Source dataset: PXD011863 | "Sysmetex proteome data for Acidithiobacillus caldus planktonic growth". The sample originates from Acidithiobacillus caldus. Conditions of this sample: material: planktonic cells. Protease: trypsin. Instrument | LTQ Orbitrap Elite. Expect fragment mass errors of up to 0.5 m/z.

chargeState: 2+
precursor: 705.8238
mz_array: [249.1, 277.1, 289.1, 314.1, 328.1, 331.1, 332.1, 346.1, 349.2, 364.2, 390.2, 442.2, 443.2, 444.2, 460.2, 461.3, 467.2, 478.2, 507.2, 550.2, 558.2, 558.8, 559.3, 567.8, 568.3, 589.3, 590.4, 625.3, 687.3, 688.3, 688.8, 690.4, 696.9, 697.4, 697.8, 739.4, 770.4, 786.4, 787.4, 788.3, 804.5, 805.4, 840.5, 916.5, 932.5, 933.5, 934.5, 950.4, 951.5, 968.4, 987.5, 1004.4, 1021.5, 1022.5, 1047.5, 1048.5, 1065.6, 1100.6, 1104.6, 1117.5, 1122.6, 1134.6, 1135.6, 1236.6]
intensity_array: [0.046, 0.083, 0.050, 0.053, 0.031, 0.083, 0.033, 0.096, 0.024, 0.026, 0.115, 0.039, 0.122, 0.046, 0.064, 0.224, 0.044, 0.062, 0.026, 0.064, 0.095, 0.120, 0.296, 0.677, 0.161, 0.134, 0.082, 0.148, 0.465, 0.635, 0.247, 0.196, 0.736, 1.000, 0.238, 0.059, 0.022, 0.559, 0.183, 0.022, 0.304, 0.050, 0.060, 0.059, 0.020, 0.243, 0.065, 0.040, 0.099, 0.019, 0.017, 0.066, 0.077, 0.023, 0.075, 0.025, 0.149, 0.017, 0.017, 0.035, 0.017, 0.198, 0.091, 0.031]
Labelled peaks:
  289.1 y(2)+
  390.2 y(3)+
  461.3 y(4)+
  589.3 y(5)+
  786.4 y(7)+
  933.5 y(8)+
  467.2 y(8)++
  1047.5 y(9)+
  1134.6 y(10)+
  567.8 y(10)++
  277.1 b(2)+
  364.2 b(3)+
  478.2 b(4)+
  625.3 b(5)+
  739.4 b(6)+
  950.4 b(8)+
  1021.5 b(9)+
  1122.6 b(10)+
  1236.6 b(11)+
  443.2 y(4)-H2O+
  916.5 y(8)-NH3+
  1117.5 y(10)-NH3+
  558.8 y(10)-H2O++
  346.1 b(3)-H2O+
  460.2 b(4)-H2O+
  804.5 b(7)-H2O+
  932.5 b(8)-H2O+
  1004.4 b(9)-NH3+
  1104.6 b(10)-H2O+
  249.1 a(2)+
  696.9 precursor-H2O++
  787.4 y(7)+ isotope
  934.5 y(8)+ isotope
  1022.5 b(9)+ isotope
  1048.5 y(9)+ isotope
  1135.6 y(10)+ isotope
Candidate: FESNFNT(-18.01)QATNR [low]; alternatively FES(-18.01)NFNTQATNR [very low]
Positional isomers that this scan does not fully resolve.
Protein match: Lysozyme C (LYZ, P00698) | Position in protein: 52-63 | Taxon: Gallus gallus | Neutral mass: 1409.633 Da